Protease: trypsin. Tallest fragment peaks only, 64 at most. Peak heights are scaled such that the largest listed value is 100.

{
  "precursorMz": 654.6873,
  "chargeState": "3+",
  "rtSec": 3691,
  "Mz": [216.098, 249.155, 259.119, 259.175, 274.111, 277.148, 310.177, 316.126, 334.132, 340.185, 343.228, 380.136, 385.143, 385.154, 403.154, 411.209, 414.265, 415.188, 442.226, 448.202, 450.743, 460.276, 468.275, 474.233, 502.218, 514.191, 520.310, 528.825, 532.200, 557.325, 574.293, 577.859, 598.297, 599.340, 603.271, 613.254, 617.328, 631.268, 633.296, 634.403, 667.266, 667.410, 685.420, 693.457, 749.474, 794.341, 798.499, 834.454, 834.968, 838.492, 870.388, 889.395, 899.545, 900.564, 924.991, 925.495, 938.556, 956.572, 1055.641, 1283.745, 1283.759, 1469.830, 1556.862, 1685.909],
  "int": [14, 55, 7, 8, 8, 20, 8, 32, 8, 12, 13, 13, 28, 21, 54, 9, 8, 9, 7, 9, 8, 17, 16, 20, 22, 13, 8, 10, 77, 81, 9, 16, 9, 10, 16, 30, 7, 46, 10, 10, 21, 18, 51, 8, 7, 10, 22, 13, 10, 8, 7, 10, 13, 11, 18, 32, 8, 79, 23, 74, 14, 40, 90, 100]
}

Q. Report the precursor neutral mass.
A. Taking the proton mass 1.00728 off the m/z and then multiplying by 3 gives 1961.040 Da.

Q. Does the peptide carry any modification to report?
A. No, none.

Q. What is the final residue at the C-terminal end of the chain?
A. K, lysine.

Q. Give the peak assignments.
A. {"460.276": "y4", "557.325": "y5 +P", "685.420": "y6 +K", "798.499": "y7 +L", "899.545": "y8 +T", "956.572": "y9 +G", "1055.641": "y10 +V", "577.859": "y11++ +V", "1283.759": "y12 +E", "1469.830": "y13 +W", "1556.862": "y14 +S", "1685.909": "y15 +E", "924.991": "y16++ +Y", "667.410": "y6-H2O", "938.556": "y9-H2O", "834.454": "y15-H2O++", "889.395": "b7-H2O", "249.155": "a2", "316.126": "int(WE)", "340.185": "int(PEI)", "532.200": "int(ESWE)", "925.495": "y16++ iso1"}

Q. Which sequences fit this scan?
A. LYESWEVVGTLKPEIAK
Certainty: 0.99
Also possible: -

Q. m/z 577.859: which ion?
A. m/z 577.859 is identified as y11++, representing the last 11 residues (VVGTLKPEIAK), charge 2+.

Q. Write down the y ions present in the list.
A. y4, y5, y6, y7, y8, y9, y10, y11, y12, y13, y14, y15 and y16.